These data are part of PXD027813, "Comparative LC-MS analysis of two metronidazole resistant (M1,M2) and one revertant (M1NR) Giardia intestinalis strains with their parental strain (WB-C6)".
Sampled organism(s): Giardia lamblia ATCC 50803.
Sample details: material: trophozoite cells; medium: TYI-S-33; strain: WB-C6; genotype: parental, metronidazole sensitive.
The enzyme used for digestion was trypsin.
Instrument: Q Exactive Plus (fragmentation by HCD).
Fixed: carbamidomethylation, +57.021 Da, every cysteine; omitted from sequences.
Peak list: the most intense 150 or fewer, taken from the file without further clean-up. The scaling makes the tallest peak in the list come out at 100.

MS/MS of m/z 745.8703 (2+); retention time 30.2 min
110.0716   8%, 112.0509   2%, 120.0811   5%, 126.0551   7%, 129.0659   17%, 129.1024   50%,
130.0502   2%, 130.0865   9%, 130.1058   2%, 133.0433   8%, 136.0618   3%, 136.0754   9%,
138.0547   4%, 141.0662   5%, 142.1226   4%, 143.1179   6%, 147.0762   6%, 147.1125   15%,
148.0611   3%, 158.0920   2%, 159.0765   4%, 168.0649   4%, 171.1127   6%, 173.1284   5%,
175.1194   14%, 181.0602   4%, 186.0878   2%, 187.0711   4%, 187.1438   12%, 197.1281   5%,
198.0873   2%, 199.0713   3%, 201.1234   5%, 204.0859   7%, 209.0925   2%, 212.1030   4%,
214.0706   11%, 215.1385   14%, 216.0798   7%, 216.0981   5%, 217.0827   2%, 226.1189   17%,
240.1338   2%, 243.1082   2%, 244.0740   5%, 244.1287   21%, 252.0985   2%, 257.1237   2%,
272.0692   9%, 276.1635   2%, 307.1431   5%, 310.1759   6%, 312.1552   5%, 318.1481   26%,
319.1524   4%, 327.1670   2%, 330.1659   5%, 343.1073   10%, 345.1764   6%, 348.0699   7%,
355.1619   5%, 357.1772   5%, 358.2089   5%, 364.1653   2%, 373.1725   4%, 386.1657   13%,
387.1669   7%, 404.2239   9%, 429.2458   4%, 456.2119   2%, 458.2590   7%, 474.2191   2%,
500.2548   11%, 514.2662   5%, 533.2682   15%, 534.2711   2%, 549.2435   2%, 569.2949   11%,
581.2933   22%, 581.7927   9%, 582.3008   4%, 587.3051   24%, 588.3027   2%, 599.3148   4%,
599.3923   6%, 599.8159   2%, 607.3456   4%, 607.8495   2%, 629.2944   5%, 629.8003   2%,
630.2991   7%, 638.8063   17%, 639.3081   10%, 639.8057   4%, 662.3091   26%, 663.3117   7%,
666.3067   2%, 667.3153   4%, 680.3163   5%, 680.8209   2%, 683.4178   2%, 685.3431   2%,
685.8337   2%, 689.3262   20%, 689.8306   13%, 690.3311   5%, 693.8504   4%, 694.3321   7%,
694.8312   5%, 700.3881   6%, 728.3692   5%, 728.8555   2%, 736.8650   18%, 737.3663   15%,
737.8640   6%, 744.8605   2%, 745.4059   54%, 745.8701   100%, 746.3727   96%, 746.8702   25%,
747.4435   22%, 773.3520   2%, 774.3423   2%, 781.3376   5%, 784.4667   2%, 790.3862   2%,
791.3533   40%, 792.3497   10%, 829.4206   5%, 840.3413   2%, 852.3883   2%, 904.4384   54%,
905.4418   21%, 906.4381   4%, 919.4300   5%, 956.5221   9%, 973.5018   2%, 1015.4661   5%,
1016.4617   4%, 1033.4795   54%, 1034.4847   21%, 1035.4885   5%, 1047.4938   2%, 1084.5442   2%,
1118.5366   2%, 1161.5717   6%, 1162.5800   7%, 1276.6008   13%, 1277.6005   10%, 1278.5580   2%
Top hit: LTDKELEEEQTR
Est. probability: 0.99
PTMs: none | Elemental formula: C61H103N17O26 | Theoretical neutral mass: 1489.7260 Da | Mass error: +0.0 ppm | Bond coverage: 11 of 11 | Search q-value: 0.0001 | Precursor neutral mass: 1489.726 Da
Explained peaks: 158.0920 (y1-NH3); 175.1194 (y1); 187.1438 (a2); 197.1281 (b2-H2O); 199.0713 (internal TD-H2O); 215.1385 (b2); 217.0827 (internal TD); 244.1287 (internal DK); 276.1635 (y2); 312.1552 (b3-H2O); 327.1670 (internal TDK-H2O); 330.1659 (b3); 345.1764 (internal TDK); 355.1619 (internal DKE-H2O); 373.1725 (internal DKE); 404.2239 (y3); 458.2590 (b4); 474.2191 (internal TDKE); 533.2682 (y4); 534.2711 (y4 iso1); 569.2949 (b5-H2O); 581.2933 (y9++); 581.7927 (y9++ iso1); 587.3051 (b5); 630.2991 (y10-NH3++); 638.8063 (y10++); 639.3081 (y10++ iso1); 639.8057 (y10++ iso2); 662.3091 (y5); 663.3117 (y5 iso1); 680.3163 (y11-H2O++); 680.8209 (y11-H2O++ iso1); 689.3262 (y11++); 689.8306 (y11++ iso1); 690.3311 (y11++ iso2); 700.3881 (b6); 736.8650 (precursor-H2O++); 737.3663 (precursor-H2O++ iso1); 737.8640 (precursor-H2O++ iso2); 745.8701 (precursor++); 746.3727 (precursor++ iso1); 746.8702 (precursor++ iso2); 773.3520 (y6-H2O); 791.3533 (y6); 792.3497 (y6 iso1); 829.4206 (b7); 904.4384 (y7); 905.4418 (y7 iso1); 906.4381 (y7 iso2); 1015.4661 (y8-H2O); 1016.4617 (y8-H2O iso1); 1033.4795 (y8); 1034.4847 (y8 iso1); 1035.4885 (y8 iso2); 1161.5717 (y9); 1162.5800 (y9 iso1); 1276.6008 (y10); 1277.6005 (y10 iso1)